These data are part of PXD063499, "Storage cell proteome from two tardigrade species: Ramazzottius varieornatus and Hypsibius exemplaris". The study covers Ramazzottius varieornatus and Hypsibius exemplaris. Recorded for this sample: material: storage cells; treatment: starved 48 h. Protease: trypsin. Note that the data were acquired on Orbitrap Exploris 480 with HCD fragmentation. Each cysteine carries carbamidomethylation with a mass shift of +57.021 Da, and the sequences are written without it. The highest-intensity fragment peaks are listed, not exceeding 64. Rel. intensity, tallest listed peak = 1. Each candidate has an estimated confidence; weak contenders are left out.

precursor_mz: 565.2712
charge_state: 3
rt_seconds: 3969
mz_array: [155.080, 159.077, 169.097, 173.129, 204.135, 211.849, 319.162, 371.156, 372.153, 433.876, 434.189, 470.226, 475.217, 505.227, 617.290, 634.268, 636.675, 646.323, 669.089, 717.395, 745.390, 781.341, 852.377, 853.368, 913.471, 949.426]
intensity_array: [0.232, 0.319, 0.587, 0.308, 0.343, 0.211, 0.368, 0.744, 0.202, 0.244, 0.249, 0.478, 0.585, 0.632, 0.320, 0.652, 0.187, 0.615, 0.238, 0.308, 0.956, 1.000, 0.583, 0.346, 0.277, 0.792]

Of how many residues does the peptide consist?
A total of 16 residues.

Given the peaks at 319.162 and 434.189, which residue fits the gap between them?
The two peaks differ by 115.027; this matches aspartate (D), residue mass 115.027.

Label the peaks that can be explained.
204.135: y2 +GK, 319.162: y3 +D, 434.189: y4 +D, 505.227: y5 +A, 634.268: y6 +E, 781.341: y7 +F, 852.377: y8 +A, 949.426: y9 +P, 475.217: y9++, 646.323: b6, 745.390: b7 +V, 913.471: b9 +PA, 717.395: a7, 169.097: PA internal, 371.156: PSGE internal, 470.226: PSGEV internal

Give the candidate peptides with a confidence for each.
KFPSGEVPAFEADDGK, fairly confident, 90%